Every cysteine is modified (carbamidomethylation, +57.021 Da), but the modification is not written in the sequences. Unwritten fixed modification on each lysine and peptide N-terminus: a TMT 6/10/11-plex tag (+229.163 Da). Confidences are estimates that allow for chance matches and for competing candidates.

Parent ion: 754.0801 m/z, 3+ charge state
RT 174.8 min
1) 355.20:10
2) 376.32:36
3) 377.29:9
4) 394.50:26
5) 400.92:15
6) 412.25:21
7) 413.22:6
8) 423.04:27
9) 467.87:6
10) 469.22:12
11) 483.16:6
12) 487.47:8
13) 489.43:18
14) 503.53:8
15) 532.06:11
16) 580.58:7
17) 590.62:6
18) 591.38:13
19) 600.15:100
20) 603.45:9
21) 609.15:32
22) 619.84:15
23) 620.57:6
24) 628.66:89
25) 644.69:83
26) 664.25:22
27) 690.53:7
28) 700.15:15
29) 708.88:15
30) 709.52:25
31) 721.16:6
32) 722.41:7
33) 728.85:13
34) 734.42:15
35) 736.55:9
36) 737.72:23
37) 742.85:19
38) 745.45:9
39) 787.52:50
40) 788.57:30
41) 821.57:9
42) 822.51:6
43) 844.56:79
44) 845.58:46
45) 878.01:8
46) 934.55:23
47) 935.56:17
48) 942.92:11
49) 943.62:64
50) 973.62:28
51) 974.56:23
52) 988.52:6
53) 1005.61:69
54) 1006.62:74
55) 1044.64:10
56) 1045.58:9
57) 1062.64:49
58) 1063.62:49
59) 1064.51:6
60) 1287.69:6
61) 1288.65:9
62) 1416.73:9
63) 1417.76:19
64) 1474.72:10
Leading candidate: FSLDELAGPGAEGPSNLK
Match probability: 0.99
Modified residues: only the fixed ones
Molecular formula: C95[13C]8H164N22[15N]2O32
Precursor mass error: +1.4 ppm
Cleavages seen: 13 of 17
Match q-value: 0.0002
Protein match: E3 ubiquitin-protein ligase RNF8 (RNF8, O76064)
Location: 156-173
Neutral mass: 2259.218 Da
Residues the ladder does not order: F1-E5
Assignments: 600.15 = y10++, 628.66 = y11++, 644.69 = b11++, 844.56 = y6, 1005.61 = b7, 787.52 = y5, 1062.64 = b8, 845.58 = y6 isotope, 376.32 = y1, 609.15 = b10++, 788.57 = y5 isotope, 973.62 = y7, 423.04 = y6++, 394.50 = y5++, 737.72 = b13++, 934.55 = b6, 664.25 = y12++, 489.43 = y2, 935.56 = b6 isotope, 708.88 = b12++, 700.15 = b12-H2O++, 619.84 = y11-NH3++ or y11-H2O++, 942.92 = b17++ or y17++, 532.06 = b8++, 1044.64 = y8, 1416.73 = b12, 821.57 = b5, 603.45 = y3, 503.53 = b7++, 487.47 = y7++, 580.58 = b9++, 690.53 = y4, 467.87 = b6++, 1287.69 = b11, 822.51 = b5 isotope, 988.52 = b7-NH3

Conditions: The sample was obtained from Homo sapiens. Experimental condition: run type: fraction series; strain: Jurkat; material: cells; health: T-cell acute lymphoblastic leukemia cell line; time: 4 hours; tmt channels: vehicle (DMSO) x3, ALV1 1 µM, ALV2 1 µM; fraction: 24. Cleaved with trypsin. Run on Orbitrap Fusion Lumos, fragmented with CID. Expect fragment mass errors of up to 0.5 m/z.